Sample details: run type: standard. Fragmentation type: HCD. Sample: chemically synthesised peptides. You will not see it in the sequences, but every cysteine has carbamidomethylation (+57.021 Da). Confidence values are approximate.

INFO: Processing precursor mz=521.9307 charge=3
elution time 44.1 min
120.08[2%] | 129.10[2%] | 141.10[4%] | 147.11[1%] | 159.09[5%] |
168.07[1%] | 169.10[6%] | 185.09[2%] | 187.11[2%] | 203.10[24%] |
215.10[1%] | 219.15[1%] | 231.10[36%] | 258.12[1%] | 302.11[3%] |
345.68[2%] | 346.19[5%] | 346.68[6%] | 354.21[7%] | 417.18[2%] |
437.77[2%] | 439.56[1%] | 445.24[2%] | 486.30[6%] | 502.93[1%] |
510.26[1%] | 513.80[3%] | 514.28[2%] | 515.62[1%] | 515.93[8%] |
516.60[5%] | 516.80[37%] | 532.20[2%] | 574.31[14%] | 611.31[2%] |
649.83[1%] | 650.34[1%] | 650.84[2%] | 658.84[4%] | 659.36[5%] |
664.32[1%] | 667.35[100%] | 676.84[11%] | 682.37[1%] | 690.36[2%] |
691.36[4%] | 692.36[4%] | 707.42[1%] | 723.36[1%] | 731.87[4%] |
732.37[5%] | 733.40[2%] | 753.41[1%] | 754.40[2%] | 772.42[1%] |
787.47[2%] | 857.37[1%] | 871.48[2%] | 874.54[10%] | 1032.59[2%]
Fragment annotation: y1 at 147.11, y6 at 707.42, y6(2+) at 354.21, y9 at 1032.59, y9(2+) at 516.80, y10(2+) at 574.31, y11(2+) at 667.35, y11(3+) at 445.24, y12(2+) at 731.87, b2 at 231.10, b3 at 417.18, b4 at 532.20, b7 at 857.37, y1-18 at 129.10, y11-17(2+) at 658.84, y12-17(2+) at 723.36, a2 at 203.10, p-18(3+) at 515.93, int. DV-28 at 187.11, int. DV at 215.10, int. WD at 302.11, immonium F at 120.08, immonium W at 159.09, y12(2+) 13C at 732.37
Peptide candidates:
1. TEWDPLDVRFGTK (confident)
Modifications: none
Calculated monoisotopic mass: 1562.7729 Da
Mass error: -1.7 ppm
Cleavages seen: 6 of 12
Neutral mass: 1562.770 Da
Order taken from the database: P5-D7, V8-T12